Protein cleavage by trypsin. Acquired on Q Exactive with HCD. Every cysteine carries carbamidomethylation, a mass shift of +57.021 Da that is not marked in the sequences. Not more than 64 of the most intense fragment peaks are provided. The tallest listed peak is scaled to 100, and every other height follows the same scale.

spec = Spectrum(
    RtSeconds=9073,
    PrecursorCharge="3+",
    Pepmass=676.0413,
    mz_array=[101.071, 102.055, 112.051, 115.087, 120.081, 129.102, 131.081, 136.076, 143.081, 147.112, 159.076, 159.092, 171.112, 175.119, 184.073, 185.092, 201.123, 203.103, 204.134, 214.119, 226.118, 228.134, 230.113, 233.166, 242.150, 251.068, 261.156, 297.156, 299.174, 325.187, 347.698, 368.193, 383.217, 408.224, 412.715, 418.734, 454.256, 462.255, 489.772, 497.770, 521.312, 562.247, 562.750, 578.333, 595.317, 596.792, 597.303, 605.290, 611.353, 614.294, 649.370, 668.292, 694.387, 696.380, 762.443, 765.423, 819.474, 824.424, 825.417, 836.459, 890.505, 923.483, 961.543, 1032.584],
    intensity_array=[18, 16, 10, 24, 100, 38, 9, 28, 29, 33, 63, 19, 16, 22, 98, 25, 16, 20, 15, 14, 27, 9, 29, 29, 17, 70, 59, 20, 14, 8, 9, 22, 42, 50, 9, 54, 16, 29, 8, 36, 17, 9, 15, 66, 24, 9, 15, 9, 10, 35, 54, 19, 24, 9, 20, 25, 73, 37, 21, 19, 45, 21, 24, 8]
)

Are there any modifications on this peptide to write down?
No.

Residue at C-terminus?
Lysine (K).

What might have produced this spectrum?
SAAPQAAVAGVAAAAGLAGLFGGK
Confidence in the match: very strong, 99%

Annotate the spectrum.
101.071 is Imm-Q, 115.087 is int. AA-CO, 120.081 is Imm-F, 129.102 is y1-H2O, 131.081 is y3²⁺, 143.081 is int. AA, 147.112 is y1, 159.076 is b2, 171.112 is int. AV, 204.134 is y2, 214.119 is int. AAA, 226.118 is int. PQ, 228.134 is int. VAG, 230.113 is b3, 242.150 is int. AAV, 261.156 is y3, 297.156 is int. APQ, 325.187 is y7²⁺, 368.193 is int. AAPQ, 408.224 is y4, 521.312 is y5, 578.333 is y6, 597.303 is b7, 649.370 is y7, 696.380 is b8, 762.443 is y8, 819.474 is y9, 824.424 is b10, 890.505 is y10, 923.483 is b11, 961.543 is y11, 1032.584 is y12

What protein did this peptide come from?
NAD(P)-binding domain-containing protein (D9Q98_010055, A0A9D4TN01), residues 465 to 488.

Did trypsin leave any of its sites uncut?
No, none.